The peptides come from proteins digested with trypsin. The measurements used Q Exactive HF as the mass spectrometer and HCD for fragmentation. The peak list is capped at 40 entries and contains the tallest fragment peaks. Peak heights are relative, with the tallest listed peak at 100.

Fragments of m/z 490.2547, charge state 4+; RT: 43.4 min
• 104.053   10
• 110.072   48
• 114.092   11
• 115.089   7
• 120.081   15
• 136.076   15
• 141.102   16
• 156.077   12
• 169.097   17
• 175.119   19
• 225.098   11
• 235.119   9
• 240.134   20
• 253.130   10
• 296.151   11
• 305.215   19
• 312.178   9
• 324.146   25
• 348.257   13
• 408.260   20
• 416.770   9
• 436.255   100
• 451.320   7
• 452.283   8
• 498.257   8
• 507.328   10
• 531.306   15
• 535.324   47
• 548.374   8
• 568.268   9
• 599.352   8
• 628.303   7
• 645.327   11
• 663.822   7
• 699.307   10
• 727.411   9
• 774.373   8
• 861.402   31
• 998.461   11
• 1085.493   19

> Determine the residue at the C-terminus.
Residue: arginine (R).

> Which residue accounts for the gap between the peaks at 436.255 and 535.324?
The gap is 99.069, which matches valine (V), residue mass 99.068.

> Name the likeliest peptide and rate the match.
(tmtpro)-MVPAAVSHSEFWHR
Reliability: good, 90%

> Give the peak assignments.
mz,ion
175.119,y1
312.178,y2
498.257,y3
645.327,y4
774.373,y5
861.402,y6
998.461,y7
1085.493,y8
628.303,y10²⁺
663.822,y11²⁺
436.255,b1
535.324,b2
408.260,a1
507.328,a2
141.102,internal PA-CO
169.097,internal PA
225.098,internal SH
240.134,internal PAA
296.151,internal WH-CO
324.146,internal WH
104.053,imm(M)
110.072,imm(H)
120.081,imm(F)
305.215,intact tag

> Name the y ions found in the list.
y1, y2, y3, y4, y5, y6, y7, y8, y10 and y11.

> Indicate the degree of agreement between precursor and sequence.
Calculated m/z: 490.2561; error: -2.9 ppm.